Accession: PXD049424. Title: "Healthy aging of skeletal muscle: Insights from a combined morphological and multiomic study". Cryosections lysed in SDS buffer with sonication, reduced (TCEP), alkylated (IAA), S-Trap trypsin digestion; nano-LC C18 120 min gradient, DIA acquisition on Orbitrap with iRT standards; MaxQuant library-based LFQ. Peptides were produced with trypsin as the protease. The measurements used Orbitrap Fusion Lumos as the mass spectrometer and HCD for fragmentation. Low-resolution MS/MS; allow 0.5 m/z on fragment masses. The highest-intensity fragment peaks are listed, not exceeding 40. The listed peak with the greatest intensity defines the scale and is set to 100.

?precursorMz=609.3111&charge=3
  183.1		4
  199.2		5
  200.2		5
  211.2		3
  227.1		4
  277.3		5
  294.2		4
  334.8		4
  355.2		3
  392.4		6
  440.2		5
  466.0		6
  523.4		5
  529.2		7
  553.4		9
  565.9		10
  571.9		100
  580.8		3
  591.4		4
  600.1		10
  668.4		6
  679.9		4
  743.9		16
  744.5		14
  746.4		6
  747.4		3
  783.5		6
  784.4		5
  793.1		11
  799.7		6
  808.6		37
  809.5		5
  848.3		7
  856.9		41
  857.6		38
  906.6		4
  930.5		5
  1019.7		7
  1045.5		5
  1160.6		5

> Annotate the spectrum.
571.9 [y14+++], 856.9 [y14++], 808.6 [y13++], 743.9 [y12++], 565.9 [y14-H2O+++ or y14-NH3+++], 553.4 [y4+], 783.5 [y6+], 466.0 [y7++], 668.4 [y5+], 392.4 [y6++], 930.5 [y7+], 523.4 [y8++], 1045.5 [y8+], 277.3 [y4++], 183.1 [a2+], 334.8 [y5++], 211.2 [b2+]

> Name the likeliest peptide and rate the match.
IPEGERVDFDDIHRK
Confidence in the match: near certain

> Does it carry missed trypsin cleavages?
2, located after R6 and R14.

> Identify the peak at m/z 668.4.
The annotation at m/z 668.4 is y5+, which stands for the last 5 residues (DIHRK), charge 1+.

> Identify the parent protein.
Troponin T, slow skeletal muscle (TNNT1, P13805), residues 55 to 69.

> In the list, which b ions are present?
b2.